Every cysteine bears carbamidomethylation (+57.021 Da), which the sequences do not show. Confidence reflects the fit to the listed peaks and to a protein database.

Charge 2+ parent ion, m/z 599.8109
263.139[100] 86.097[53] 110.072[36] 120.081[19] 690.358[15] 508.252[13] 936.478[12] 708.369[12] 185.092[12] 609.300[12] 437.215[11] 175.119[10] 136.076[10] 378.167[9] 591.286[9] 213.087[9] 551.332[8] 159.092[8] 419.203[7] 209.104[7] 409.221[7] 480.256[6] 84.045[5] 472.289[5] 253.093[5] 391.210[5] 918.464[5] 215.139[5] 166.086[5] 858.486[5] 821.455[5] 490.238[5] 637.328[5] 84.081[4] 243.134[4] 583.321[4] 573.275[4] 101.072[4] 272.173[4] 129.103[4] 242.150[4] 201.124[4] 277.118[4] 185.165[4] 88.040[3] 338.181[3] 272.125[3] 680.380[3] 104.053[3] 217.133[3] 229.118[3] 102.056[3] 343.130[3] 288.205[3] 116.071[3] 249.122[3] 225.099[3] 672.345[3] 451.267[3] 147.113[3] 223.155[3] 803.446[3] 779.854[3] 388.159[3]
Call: EGIHATVIDPF [99%]
Elemental formula: C55H83N13O17 | Monoisotopic mass: 1197.6030 Da | Precursor error: +3.6 ppm | Explained intensity: 70% | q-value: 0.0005
Fragment ions: 84.045 -> E-18 immonium | 86.097 -> L/I immonium | 88.040 -> D immonium | 102.056 -> a1 | 110.072 -> H immonium | 120.081 -> F immonium | 166.086 -> y1 | 185.092 -> int(DP-28) | 201.124 -> int(TV) | 209.104 -> int(HA) | 213.087 -> int(DP) | 229.118 -> int(ID) | 263.139 -> y2 | 378.167 -> y3 | 409.221 -> a4 | 419.203 -> b4-18 | 437.215 -> b4 | 480.256 -> a5 | 490.238 -> b5-18 | 508.252 -> b5 | 609.300 -> b6 | 690.358 -> b7-18 | 708.369 -> b7 | 803.446 -> b8-18 | 821.455 -> b8 | 918.464 -> b9-18 | 936.478 -> b9

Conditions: Protease used: trypsin. Frag. method: HCD.